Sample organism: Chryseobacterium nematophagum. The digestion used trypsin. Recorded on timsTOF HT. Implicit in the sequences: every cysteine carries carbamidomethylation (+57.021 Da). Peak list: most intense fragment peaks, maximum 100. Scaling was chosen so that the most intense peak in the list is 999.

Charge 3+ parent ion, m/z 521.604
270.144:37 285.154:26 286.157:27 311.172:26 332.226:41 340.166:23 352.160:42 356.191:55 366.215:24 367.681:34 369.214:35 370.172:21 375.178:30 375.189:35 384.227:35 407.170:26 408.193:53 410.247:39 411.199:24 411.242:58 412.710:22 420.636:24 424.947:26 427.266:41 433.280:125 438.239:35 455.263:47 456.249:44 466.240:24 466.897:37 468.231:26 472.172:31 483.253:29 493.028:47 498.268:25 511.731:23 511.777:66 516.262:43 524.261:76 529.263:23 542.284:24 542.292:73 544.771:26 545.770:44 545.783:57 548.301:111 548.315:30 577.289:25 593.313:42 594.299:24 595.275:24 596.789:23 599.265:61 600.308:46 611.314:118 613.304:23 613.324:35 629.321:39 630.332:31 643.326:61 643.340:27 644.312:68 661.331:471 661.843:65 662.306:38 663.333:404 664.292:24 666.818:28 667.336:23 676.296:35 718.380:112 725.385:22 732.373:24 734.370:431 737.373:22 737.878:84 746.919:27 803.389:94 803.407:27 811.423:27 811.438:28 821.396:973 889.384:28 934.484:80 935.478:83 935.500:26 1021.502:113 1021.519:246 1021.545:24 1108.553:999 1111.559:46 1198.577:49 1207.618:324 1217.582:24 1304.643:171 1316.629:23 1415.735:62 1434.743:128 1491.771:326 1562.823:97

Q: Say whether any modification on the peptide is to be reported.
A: Modifications to report: none.

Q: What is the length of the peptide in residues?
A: Peptide length = 16 residues.

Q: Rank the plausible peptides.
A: AGLNVSSISADDTKGK
Est. probability: 99%

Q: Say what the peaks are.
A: 285.154 int(GLN) | 332.226 y3 | 356.191 b4 | 367.681 y7^2 | 375.189 int(SSIS) | 384.227 int(GLNV) | 411.199 y8^2 | 427.266 a5 | 433.280 y4 | 438.239 b5-NH3 | 455.263 b5 | 542.292 b6 | 545.770 y11-H2O^2 | 548.301 y5 | 611.314 b7-H2O | 629.321 b7 | 661.331 y13^2 | 663.333 y6 | 725.385 b8-NH3 | 734.370 y7 | 737.373 y15-H2O^2 | 737.878 y15-NH3^2 | 803.389 y8-H2O | 811.438 b9-H2O | 821.396 y8 | 934.484 y9 | 1021.519 y10 | 1108.553 y11 | 1207.618 y12 | 1304.643 y13-NH3 | 1434.743 y14 | 1491.771 y15